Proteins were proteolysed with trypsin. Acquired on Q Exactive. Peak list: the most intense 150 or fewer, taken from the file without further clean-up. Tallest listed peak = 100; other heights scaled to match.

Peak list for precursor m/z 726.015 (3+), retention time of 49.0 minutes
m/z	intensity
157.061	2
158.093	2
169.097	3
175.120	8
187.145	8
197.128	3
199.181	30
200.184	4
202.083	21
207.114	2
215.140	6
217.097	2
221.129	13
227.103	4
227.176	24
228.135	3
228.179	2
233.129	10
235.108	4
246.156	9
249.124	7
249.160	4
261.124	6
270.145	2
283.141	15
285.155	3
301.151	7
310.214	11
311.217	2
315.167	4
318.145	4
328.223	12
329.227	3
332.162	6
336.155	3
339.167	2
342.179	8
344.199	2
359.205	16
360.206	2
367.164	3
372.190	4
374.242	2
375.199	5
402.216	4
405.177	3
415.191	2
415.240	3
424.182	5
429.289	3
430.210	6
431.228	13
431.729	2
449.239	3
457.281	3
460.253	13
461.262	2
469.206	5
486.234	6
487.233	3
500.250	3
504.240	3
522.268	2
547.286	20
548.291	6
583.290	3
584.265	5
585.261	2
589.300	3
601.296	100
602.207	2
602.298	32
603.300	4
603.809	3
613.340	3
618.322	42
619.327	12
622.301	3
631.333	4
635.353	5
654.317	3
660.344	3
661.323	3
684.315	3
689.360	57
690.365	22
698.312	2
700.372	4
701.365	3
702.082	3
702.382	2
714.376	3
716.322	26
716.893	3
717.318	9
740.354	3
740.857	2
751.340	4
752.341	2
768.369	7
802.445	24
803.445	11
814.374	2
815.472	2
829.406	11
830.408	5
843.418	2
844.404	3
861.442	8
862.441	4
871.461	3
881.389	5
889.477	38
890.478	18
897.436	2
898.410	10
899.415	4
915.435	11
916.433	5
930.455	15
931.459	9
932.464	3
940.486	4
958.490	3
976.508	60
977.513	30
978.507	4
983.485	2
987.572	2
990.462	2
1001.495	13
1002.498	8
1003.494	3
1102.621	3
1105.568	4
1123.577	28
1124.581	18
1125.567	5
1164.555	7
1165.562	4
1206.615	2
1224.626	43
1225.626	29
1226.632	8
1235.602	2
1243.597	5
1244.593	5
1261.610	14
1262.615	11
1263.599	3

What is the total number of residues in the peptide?
20 residues in total.

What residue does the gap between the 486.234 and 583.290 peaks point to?
The spacing comes out at 97.056. That corresponds to proline (P), residue mass 97.053.

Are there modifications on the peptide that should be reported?
None to report.

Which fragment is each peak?
y1	175.120
y2	246.156
y3	375.199
y4	504.240
y5	601.296
y5 2+	301.151
y6	716.322
y7	829.406
y8	930.455
y9	1001.495
y10	1164.555
y11	1261.610
b2	202.083
b3	315.167
b4	372.190
b5	486.234
b6	583.290
b7	654.317
b8	768.369
b9	915.435
y1-NH3	158.093
y5-NH3	584.265
y6-H2O	698.312
y9-H2O	983.485
y11-H2O	1243.597
y11-H2O 2+	622.301
b5-NH3	469.206
b8-NH3	751.340
b9-NH3	898.410
int(NPA)	283.141
int(NLG)	285.155
int(YAT-H2O)	318.145
int(PYA)	332.162
int(YAT)	336.155
int(PANF)	430.210
int(YATI)	449.239
int(PYATID)	661.323
b5 isotope	487.233
y5 isotope	602.298
y5 2nd isotope	603.300
b8-NH3 isotope	752.341
y7 isotope	830.408
b9-NH3 isotope	899.415
b9 isotope	916.433
y8 isotope	931.459
y8 2nd isotope	932.464
y9 isotope	1002.498
y9 2nd isotope	1003.494
y10 isotope	1165.562
y11-H2O isotope	1244.593
y11 isotope	1262.615

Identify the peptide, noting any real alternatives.
SNLGNPANFPYATIDPEEAR
Confidence in the match: 99%
Further peaks fit a co-eluting peptide: LLTFSSLAASTPSR [z=2] - b2 227.176, b3 328.223, y3 359.205, y4 460.253, y5 547.286, y6 618.322, y7 689.360, y8 802.445, y9 889.477, y10 976.508, y11 1123.577, y12 1224.626